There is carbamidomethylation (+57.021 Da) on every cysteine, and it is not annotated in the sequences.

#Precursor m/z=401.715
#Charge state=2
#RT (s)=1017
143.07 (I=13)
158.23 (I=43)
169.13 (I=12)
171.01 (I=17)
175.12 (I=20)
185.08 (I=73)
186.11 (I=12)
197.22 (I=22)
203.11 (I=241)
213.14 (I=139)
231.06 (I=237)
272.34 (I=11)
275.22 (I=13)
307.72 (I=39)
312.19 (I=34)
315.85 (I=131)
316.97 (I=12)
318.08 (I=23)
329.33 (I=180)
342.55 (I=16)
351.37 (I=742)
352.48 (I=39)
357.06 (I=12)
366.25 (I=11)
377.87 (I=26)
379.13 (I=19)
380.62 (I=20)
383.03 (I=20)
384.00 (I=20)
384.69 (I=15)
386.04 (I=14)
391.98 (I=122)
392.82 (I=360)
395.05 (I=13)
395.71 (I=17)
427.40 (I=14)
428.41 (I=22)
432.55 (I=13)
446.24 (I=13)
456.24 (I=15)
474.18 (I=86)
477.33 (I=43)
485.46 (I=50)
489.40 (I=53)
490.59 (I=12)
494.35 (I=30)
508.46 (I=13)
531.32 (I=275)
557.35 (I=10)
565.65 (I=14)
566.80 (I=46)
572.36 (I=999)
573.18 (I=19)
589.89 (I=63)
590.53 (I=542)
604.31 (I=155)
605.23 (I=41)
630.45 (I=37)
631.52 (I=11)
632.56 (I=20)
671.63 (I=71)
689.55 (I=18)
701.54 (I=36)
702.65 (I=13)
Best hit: MVSGVGPR (0.99)
Mods: none
Molecular formula: C33H59N11O10S
Share of listed intensity explained: 51%
Bond coverage: 6 of 7
Neutral mass: 801.415 Da
Residues whose order the peaks leave open: P7-R8
Fragment assignments: y1-NH3 = 158.23, a2 = 203.11, b2-H2O = 213.14, b2 = 231.06, y3-NH3 = 312.19, b3 = 318.08, y3 = 329.33, prec-H2O 2+ = 392.82, y4 = 428.41, b5 = 474.18, y5 = 485.46, b6 = 531.32, y6 = 572.36, y6 isotope = 573.18, y7 = 671.63

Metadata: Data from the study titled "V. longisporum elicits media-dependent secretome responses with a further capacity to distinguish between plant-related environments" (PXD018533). Origin (species): Verticillium longisporum. Sample conditions: strain: Vl43; material: culture supernatant (exoproteome); medium: simulated xylem medium; time: 4 days in test medium after 4 days pre-culture. Proteolysis was carried out with trypsin. The peptide ions were fragmented by CID; the mass spectrometer was LTQ Orbitrap Velos. MS2 resolution: low (0.5 m/z tolerance).